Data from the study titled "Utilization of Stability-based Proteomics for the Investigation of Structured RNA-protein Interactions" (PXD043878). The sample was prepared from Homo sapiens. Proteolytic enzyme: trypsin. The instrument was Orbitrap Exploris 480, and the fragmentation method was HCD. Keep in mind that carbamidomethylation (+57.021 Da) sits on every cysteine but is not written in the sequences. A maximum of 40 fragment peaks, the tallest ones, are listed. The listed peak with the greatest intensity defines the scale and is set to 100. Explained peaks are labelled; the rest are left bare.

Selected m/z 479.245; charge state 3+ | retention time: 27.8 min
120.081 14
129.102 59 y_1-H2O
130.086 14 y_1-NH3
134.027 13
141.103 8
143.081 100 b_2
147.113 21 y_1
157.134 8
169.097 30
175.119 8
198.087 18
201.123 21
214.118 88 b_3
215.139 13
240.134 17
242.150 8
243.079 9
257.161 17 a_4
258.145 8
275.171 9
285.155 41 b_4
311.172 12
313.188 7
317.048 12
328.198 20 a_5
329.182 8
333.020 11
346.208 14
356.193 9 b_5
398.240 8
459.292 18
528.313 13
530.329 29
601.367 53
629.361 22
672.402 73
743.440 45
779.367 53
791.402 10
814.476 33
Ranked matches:
1) AAAAAAAKM[+15.9949]DGKESK [0.90]
Modified residues: oxidation on M9
Chemical formula: C58H102N18O22S
Intensity explained: 38%
Protein: Cyclin-dependent kinase 12 (CDK12, Q9NYV4)
Protein positions: 407-421
Organism: Homo sapiens
Order not fixed by the main ion series: A6-S14